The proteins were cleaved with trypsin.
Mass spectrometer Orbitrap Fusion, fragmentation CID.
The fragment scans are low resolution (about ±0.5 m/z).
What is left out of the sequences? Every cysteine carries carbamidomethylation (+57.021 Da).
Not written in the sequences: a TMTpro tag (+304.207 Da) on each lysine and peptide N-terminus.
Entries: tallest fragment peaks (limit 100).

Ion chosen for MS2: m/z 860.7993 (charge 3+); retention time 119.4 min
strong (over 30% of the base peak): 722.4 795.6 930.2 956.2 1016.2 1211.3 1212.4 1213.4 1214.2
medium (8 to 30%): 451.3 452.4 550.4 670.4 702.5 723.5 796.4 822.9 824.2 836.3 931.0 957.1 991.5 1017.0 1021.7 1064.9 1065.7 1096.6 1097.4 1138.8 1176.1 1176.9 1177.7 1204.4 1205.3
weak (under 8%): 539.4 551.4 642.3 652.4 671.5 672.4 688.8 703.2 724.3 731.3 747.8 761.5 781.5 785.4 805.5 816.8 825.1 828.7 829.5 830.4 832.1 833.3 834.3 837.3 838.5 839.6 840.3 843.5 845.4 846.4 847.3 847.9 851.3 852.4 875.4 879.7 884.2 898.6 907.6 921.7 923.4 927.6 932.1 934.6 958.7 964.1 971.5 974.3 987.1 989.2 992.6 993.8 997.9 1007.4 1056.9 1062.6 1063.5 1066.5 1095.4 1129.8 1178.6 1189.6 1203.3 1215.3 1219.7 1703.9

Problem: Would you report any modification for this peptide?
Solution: Modifications to report: none.

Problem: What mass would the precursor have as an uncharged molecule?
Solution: (m/z − 1.00728) × 3 = 2579.376 Da.

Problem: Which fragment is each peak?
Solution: 451.3 -> y1, 550.4 -> y2, 722.4 -> y4, 934.6 -> y6, 991.5 -> y7, 805.5 -> y10++, 907.6 -> y12++, 956.2 -> y13++, 1021.7 -> y14++, 452.4 -> b1, 539.4 -> b2, 670.4 -> b3, 971.5 -> b6, 702.5 -> b7++, 795.6 -> b9++, 824.2 -> b10++, 930.2 -> b12++, 1016.2 -> b14++, 1065.7 -> b15++, 652.4 -> b3-H2O, 642.3 -> a3, 551.4 -> y2 M+1, 671.5 -> b3 M+1, 723.5 -> y4 M+1, 992.6 -> y7 M+1

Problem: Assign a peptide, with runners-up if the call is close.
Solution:
1. FSMPGFKGEGPDGDVK (0.99)

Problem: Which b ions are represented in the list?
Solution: b1, b2, b3, b6, b7, b9, b10, b12, b14 and b15.

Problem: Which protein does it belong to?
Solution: Neuroblast differentiation-associated protein AHNAK (AHNAK, Q09666), residues 2646 to 2661.

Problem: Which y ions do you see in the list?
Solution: y1, y2, y4, y6, y7, y10, y12, y13 and y14.

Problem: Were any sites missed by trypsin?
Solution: 1, C-terminal to K7.